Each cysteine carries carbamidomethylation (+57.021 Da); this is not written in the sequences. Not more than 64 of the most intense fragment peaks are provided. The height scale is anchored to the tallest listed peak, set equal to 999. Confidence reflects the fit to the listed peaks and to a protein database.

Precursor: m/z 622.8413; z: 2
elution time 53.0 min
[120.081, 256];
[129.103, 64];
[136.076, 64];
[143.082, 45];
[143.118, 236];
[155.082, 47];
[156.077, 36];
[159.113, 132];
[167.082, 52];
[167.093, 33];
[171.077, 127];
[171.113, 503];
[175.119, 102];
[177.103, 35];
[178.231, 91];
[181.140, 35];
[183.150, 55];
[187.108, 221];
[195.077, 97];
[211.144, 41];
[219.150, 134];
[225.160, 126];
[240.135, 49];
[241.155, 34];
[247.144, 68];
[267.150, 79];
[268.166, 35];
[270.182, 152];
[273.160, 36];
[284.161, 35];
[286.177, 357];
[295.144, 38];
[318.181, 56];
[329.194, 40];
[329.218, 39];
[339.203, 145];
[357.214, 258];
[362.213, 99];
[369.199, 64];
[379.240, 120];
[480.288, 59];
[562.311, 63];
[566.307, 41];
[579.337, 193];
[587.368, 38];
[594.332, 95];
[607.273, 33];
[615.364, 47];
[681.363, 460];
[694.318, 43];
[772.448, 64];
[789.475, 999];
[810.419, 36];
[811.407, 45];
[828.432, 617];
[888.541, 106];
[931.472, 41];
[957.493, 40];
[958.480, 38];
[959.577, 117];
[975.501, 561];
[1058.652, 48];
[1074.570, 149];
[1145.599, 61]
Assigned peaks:
120.081: Imm-F
143.118: a2
171.113: b2
181.140: y1
219.150: int(VF-CO)
247.144: int(VF)
267.150: int(FF-CO)
270.182: b3
295.144: int(FF)
318.181: int(AVF)
362.213: y3-NH3
379.240: y3
480.288: y4
594.332: y5
681.363: y6
810.419: y7-H2O
811.407: y7-NH3
828.432: y7
957.493: y8-H2O
958.480: y8-NH3
975.501: y8
1074.570: y9
1145.599: y10
Candidate: VAVFFSNTPTR[Label:13C(6)] 99%
Formula: C51[13C]6H87N15O16 | Theoretical neutral mass: 1243.6657 Da | Error: +1.9 ppm | Explained intensity: 48% | Backbone bonds with an ion: 9 of 10 | Protein match: Collagen alpha-3(VI) chain (COL6A3, P12111) | Protein positions: 2511-2521 | Organism: Homo sapiens | Residues whose order the peaks leave open: P9-T10

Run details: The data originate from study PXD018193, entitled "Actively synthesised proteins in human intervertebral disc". The sample was taken from Homo sapiens. Sample details: material: nucleus pulposus; clinical group: adolescent idiopathic scoliosis (young, non-degenerated); treatment: ex vivo explant culture with heavy arginine and lysine in hypoxia (1% oxygen); time: 7 days; medium: arginine- and lysine-free alpha-MEM with 10% dialysed FBS, Arg6 and Lys4. Peptides were produced with trypsin as the protease. Data were collected with HCD fragmentation on Orbitrap Fusion Lumos.